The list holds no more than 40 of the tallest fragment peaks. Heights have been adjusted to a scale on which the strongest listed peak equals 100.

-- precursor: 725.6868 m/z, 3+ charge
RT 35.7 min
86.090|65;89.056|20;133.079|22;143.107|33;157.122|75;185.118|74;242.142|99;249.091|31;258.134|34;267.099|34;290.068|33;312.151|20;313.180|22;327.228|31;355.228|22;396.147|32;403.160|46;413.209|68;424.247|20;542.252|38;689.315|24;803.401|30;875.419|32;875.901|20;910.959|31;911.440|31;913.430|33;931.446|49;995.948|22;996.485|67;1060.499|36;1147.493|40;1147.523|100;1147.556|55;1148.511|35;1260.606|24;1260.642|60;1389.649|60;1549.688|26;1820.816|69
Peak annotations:
- 355.228: b4
- 396.147: internal-EHE
- 403.160: internal-IC[Carbamidomethyl]E
- 413.209: y3
- 542.252: y4
- 689.315: y5
- 875.419: y14++
- 913.430: y7-H2O
- 931.446: y7
- 1060.499: y8
- 1147.523: y9
- 1260.606: y10
- 1389.649: y11
- 1549.688: y12
- 1820.816: y15
Top hit: ALGIASIC[Carbamidomethyl]ELSEEIFEHEK - 50%; ALGIASLC[Carbamidomethyl]ELSEEIFEHEK - 50%

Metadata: Sample conditions: organism: Helicobacter pylori. Proteolysis was carried out with trypsin.